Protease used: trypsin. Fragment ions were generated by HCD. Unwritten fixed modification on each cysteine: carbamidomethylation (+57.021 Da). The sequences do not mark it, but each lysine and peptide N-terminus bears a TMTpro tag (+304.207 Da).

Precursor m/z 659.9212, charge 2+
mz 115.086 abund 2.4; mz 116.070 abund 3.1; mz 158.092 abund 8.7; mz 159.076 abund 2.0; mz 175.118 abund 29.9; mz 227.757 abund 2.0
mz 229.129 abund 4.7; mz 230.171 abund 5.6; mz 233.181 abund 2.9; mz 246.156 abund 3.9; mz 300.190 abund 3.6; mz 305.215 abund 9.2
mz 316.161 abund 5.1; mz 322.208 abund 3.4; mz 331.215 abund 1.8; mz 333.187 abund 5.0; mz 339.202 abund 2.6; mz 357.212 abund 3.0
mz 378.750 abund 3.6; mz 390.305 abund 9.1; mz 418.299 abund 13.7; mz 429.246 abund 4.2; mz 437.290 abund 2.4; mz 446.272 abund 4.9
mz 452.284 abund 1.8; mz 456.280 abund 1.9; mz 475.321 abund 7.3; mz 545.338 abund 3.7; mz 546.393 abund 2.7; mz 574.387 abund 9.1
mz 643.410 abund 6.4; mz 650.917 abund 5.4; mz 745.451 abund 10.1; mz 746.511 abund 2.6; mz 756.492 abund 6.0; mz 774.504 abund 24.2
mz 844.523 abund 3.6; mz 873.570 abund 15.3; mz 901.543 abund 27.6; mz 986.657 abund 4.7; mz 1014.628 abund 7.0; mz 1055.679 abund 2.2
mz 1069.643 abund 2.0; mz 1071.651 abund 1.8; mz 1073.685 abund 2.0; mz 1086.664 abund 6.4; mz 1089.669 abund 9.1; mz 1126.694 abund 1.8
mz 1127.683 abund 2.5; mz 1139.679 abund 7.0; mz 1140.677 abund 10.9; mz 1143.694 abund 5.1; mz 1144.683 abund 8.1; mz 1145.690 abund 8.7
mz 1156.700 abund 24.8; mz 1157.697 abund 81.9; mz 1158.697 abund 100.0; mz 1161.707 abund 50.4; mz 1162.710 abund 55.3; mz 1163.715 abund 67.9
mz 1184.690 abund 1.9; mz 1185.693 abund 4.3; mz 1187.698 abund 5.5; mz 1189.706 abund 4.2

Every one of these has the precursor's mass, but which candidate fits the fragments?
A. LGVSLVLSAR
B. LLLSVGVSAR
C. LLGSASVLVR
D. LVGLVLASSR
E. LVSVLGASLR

(A)
Matching the b and y ions to the spectrum gives 15 for A, 7 for B, 3 for C, 5 for D and 5 for E.

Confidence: 99%
Peak annotations: 158.092 (y1-NH3); 175.118 (y1); 229.129 (y2-NH3); 246.156 (y2); 300.190 (VSL internal); 305.215 (cleaved tag); 316.161 (y3-NH3); 333.187 (y3); 357.212 (GVSL internal); 390.305 (a1); 418.299 (b1); 429.246 (y4-NH3); 446.272 (y4); 475.321 (b2); 545.338 (y5); 546.393 (a3); 574.387 (b3); 643.410 (b4-H2O); 650.917 (prec-H2O++); 745.451 (y7); 746.511 (a5); 756.492 (b5-H2O); 774.504 (b5); 844.523 (y8); 873.570 (b6); 901.543 (y9); 986.657 (b7); 1055.679 (b8-H2O); 1073.685 (b8)